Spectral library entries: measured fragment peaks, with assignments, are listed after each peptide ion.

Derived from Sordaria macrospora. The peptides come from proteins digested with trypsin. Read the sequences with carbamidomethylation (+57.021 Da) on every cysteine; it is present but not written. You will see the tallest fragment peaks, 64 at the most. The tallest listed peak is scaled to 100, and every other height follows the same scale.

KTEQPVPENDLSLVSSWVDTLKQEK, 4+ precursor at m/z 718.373
197.126 = 5% = int. PV
199.108 = 12% = int. PE-CO
199.181 = 10%
201.124 = 16% = int. LS
226.119 = 4% = int. QP
227.102 = 15% = int. PE
227.176 = 4%
230.076 = 4% = int. ND
250.119 = 7%
278.113 = 7%
283.144 = 6%
300.193 = 4% = int. SLV
325.186 = 5% = int. QPV
341.144 = 12% = int. PEN
386.206 = 4% = y3-H2O
391.198 = 19%
404.212 = 8% = y3
425.207 = 4%
452.214 = 6%
456.173 = 52% = int. PEND
470.223 = 16% = b4-NH3
487.251 = 58% = b4
532.308 = 12% = y4
569.251 = 8% = int. PENDL
584.306 = 16% = b5
638.277 = 3%
645.391 = 4% = y5
655.374 = 24% = a6
661.343 = 4%
665.360 = 4% = b6-H2O
683.373 = 86% = b6
710.375 = 10% = y12++
710.870 = 17%
744.382 = 4%
746.437 = 12% = y6
767.415 = 8%
861.465 = 35% = y7
908.463 = 15%
933.443 = 37%
944.520 = 5%
949.470 = 6%
960.536 = 34% = y8
982.013 = 7%
1011.617 = 7%
1046.518 = 13%
1062.538 = 4%
1086.061 = 4% = y19-NH3++
1091.569 = 3%
1094.558 = 15% = y19++
1126.660 = 4%
1138.549 = 23% = b10
1146.605 = 10% = y9
1147.587 = 11%
1159.605 = 4%
1209.632 = 7%
1210.605 = 10%
1233.630 = 23% = y10
1235.657 = 4%
1320.667 = 79% = y11
1419.729 = 8% = y12
1420.719 = 11%
1619.854 = 36% = y14
1733.926 = 8%
2188.107 = 100% = y19
Posterior probability: 99%

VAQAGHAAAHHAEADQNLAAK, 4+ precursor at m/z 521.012
143.118 = 54% = a2
147.113 = 20% = y1
167.056 = 9%
171.114 = 29% = b2
186.788 = 6%
200.104 = 13% = int. AQ
218.151 = 12% = y2
223.063 = 9%
230.151 = 5%
266.126 = 8% = int. AGH
289.188 = 13% = y3
294.150 = 15%
299.062 = 56%
301.060 = 45%
301.839 = 17%
344.978 = 6%
348.667 = 9%
361.028 = 8%
388.844 = 15%
417.036 = 31%
462.736 = 6%
523.860 = 10%
576.764 = 8%
584.294 = 28% = y11++
627.354 = 7% = y6-NH3
655.653 = 8%
661.326 = 26% = y20+++
661.648 = 7%
699.325 = 7%
726.342 = 11%
746.818 = 27%
759.382 = 12% = y15++
790.846 = 14%
830.433 = 9% = y8
847.377 = 8%
856.408 = 7% = y17++
856.923 = 8%
891.941 = 9% = y18++
959.474 = 31% = y9
1030.512 = 43% = y10
1612.467 = 10%
1892.909 = 100% = y19-H2O
Posterior probability: 99%